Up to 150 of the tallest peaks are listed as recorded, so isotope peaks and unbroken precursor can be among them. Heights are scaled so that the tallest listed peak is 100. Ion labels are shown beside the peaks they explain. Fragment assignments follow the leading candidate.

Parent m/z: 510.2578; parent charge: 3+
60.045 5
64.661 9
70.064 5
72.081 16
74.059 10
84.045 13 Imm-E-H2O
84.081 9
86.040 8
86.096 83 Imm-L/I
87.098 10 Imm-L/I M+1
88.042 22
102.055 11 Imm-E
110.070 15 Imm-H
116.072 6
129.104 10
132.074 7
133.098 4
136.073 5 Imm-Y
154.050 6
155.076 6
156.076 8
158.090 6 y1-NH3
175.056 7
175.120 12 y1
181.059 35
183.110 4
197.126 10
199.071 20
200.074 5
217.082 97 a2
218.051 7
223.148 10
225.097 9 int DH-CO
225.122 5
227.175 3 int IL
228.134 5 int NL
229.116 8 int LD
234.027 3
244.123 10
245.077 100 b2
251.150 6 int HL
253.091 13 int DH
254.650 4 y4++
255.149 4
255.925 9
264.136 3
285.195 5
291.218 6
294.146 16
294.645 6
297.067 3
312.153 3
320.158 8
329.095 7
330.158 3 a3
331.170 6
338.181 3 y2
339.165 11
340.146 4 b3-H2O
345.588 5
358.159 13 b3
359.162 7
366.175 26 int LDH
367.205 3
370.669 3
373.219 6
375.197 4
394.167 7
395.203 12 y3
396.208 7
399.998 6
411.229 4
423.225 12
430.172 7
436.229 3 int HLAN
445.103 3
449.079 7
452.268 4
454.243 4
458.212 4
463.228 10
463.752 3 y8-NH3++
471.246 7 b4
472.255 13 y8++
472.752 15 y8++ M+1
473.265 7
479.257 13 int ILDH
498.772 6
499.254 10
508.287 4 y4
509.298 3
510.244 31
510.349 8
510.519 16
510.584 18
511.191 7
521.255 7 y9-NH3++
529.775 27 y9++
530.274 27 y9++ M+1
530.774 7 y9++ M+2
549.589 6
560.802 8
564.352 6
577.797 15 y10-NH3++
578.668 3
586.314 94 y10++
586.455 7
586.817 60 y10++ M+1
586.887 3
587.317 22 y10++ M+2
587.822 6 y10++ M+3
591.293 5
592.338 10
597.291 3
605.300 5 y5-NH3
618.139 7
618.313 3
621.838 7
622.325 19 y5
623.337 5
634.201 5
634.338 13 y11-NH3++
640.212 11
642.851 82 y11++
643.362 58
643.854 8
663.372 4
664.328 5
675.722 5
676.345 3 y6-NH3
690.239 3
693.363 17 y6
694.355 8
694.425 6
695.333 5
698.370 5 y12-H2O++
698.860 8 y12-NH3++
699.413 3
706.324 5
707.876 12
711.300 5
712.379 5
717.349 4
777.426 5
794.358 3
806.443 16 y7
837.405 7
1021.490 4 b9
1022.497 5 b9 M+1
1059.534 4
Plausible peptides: {"DEILDHLANLGYR": "good"}
Modifications: none; Formula: C67H105N19O22; Calculated mass: 1527.7682 Da; Precursor mass error: -10.8 ppm; Matched intensity: 55%; Cleavages seen: 11 of 12; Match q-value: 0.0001; Stretches of unproven order: D1-E2

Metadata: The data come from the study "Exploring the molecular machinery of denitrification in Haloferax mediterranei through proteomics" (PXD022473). The biological material was derived from Haloferax mediterranei ATCC 33500. The sample: strain: R-4 (ATCC 33500); material: membrane fraction (detergent micelles); genotype: wild type; treatment: anaerobic with 50 mM nitrate (denitrifying); time: 6 days anaerobic incubation; medium: 20% salt water with 0.5% yeast extract; extract: Triton X-100 solubilised membrane proteins; method: reversed-phase peptide LC, positive ESI QTOF, Auto MS/MS. Digestion enzyme: trypsin. Spectra were acquired by CID fragmentation.